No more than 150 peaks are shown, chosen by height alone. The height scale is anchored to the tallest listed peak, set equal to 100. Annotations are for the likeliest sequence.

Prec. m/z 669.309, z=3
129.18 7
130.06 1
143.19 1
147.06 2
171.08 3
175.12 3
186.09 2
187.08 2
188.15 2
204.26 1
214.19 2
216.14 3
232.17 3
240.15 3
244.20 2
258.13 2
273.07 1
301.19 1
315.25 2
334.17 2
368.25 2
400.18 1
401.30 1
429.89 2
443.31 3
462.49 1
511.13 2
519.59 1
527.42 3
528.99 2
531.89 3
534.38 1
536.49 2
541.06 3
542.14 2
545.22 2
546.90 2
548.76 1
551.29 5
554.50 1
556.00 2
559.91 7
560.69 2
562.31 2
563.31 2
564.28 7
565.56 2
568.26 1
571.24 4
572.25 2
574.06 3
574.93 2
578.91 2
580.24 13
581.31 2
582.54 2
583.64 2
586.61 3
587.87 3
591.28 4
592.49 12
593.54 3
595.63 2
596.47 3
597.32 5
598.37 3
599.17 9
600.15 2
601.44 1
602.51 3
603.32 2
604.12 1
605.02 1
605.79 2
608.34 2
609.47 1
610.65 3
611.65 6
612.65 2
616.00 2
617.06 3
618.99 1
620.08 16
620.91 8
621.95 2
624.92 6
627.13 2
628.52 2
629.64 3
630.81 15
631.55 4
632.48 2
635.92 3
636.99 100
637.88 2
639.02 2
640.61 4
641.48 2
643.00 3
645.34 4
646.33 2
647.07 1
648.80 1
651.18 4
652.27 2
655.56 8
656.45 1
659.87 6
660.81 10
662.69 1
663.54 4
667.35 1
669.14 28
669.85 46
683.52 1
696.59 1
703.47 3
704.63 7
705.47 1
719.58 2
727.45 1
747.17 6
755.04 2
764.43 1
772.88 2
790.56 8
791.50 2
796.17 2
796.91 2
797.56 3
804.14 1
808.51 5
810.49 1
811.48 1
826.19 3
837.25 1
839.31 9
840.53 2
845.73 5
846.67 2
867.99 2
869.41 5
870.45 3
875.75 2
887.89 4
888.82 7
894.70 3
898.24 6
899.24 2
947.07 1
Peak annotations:
| m/z | ion |
|---|---|
| 175.12 | y1 |
| 839.31 | y15(2+) |
| 171.08 | b2 |
| 258.13 | b3 |
| 443.31 | y4-H3PO4 |
| 580.24 | y5-H3PO4 |
| 790.56 | y15-H3PO4(2+) |
| 599.17 | y18-H3PO4(3+) |
| 636.99 | precursor-H3PO4(3+) |
| 581.31 | y5-H3PO4+i |
Putative peptide: LGSASSSHGSIQESHKAS[Phospho]R (50%) / LGSASSSHGSIQES[Phospho]HKASR (25%) / LGSASSSHGS[Phospho]IQESHKASR (25%)
The fragments leave the site open.
Protein's organism: Homo sapiens

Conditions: This sample is of Homo sapiens origin. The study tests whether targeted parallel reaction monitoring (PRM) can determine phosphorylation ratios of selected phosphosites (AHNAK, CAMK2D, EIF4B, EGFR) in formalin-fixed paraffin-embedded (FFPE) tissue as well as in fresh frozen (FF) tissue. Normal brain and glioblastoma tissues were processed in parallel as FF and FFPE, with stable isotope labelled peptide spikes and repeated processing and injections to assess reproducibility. Conditions of this sample: material: fresh frozen brain tissue; clinical group: normal brain. Instrument used: Orbitrap Fusion Lumos. The fragment scans are low resolution (about ±0.5 m/z).